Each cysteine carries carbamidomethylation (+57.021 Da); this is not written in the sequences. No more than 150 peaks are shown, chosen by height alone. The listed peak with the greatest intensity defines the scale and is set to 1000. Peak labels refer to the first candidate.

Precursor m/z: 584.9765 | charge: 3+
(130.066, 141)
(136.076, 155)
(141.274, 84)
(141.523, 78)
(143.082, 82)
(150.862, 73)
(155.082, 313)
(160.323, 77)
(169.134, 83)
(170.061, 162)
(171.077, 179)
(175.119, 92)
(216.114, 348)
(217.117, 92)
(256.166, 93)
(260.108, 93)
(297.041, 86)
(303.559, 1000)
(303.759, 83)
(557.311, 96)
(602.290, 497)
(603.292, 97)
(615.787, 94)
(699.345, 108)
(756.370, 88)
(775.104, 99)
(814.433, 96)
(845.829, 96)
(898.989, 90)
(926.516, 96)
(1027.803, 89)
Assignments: 175.119 -> y(1) +R, 602.290 -> y(6), 699.345 -> y(7) +P, 756.370 -> y(8) +G, 155.082 -> b(2) +GP, 926.516 -> b(11), 603.292 -> y(6) isotope
Candidate sequences: {"GPPGPVGPPGLAGPPGESGR": "90%"}
Chemical formula: C77H121N23O24
Monoisotopic mass: 1751.8955 Da
Backbone bonds with an ion: 6 of 19
From protein: Collagen type I alpha 1 chain (COL1A1, A0A9L0RB71)
Protein's organism: Equus caballus
Observed mass: 1751.908 Da

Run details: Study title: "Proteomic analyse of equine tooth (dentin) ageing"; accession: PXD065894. Organism(s): Equus caballus. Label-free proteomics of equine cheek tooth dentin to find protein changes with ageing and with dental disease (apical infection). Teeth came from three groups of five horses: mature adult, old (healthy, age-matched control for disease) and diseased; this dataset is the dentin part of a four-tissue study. Sample details: material: dentin. Protease for the digest: trypsin. The instrument was Q Exactive HF.